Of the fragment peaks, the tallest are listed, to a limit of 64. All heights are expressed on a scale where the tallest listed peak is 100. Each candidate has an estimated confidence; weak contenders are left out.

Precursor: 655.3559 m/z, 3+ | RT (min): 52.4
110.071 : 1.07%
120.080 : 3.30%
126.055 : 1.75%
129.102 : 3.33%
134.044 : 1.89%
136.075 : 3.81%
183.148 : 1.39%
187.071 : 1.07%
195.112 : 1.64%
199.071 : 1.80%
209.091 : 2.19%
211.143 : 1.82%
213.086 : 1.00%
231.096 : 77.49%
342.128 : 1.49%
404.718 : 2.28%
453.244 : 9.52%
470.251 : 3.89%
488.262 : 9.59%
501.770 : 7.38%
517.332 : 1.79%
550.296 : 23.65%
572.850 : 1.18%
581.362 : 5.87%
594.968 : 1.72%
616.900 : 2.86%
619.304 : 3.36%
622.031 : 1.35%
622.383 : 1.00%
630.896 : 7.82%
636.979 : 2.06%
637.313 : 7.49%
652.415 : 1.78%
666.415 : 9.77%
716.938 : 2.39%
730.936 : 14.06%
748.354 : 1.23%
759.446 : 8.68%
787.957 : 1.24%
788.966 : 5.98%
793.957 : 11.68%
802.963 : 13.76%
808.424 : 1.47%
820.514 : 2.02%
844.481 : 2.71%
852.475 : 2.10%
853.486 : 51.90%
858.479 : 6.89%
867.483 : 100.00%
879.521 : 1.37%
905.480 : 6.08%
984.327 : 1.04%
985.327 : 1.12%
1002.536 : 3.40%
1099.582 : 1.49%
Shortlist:
1. LRVLRAQPVQVAEGSEPD [99%]
Mods: none
Elemental formula: C84H142N26O28
Precursor mass error: -1.4 ppm
Backbone bonds with an ion: 9 of 17
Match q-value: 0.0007
Observed mass: 1963.046 Da
Order not fixed by the main ion series: L1-V9
Assignments: y1 = 134.044, EG internal = 187.071, y2-H2O = 213.086, y2 = 231.096, y3-H2O = 342.128, QPVQ internal = 453.244, b9²⁺ = 517.332, b10-NH3²⁺ = 572.850, b10²⁺ = 581.362, b11-NH3²⁺ = 622.383, b11²⁺ = 630.896, b12²⁺ = 666.415, b13²⁺ = 730.936, b14²⁺ = 759.446, b15-H2O²⁺ = 793.957, b15²⁺ = 802.963, b7-NH3 = 820.514, b16-H2O²⁺ = 858.479, b16²⁺ = 867.483

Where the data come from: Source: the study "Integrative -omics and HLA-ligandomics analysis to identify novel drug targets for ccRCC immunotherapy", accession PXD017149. The material is from Homo sapiens. Recorded for this sample: material: tumor tissue; clinical group: clear cell renal cell carcinoma; extract: HLA class II peptides (Tü39 and L243 immunoprecipitation). Data were acquired on peptides that had not been treated with a protease. The spectra come from LTQ Orbitrap, and fragmentation was by HCD.